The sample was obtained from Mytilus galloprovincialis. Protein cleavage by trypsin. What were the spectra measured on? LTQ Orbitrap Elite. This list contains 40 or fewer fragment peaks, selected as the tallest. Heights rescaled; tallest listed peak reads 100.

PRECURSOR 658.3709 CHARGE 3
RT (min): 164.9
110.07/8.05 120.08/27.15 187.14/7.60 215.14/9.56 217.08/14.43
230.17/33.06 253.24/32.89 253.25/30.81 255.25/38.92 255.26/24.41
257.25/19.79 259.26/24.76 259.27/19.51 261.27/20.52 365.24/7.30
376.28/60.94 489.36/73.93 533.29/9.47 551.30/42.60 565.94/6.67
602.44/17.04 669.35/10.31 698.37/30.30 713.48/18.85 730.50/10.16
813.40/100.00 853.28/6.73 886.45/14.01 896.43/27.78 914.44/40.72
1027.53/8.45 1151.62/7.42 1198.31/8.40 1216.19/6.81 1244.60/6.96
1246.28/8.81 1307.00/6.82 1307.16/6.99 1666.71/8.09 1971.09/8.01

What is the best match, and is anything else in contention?
[TMT6plex]-YGTFDTLTDQLLK[TMT6plex], 99%

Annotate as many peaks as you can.
Imm-F 120.08 | TL-CO internal 187.14 | TL internal 215.14 | DT internal 217.08 | cleaved tag 230.17 | a1 365.24 | y1 376.28 | y2 489.36 | b3-H2O 533.29 | b3 551.30 | y3 602.44 | b4 698.37 | y4-NH3 713.48 | y4 730.50 | b5 813.40 | a6 886.45 | b6-H2O 896.43 | b6 914.44 | b7 1027.53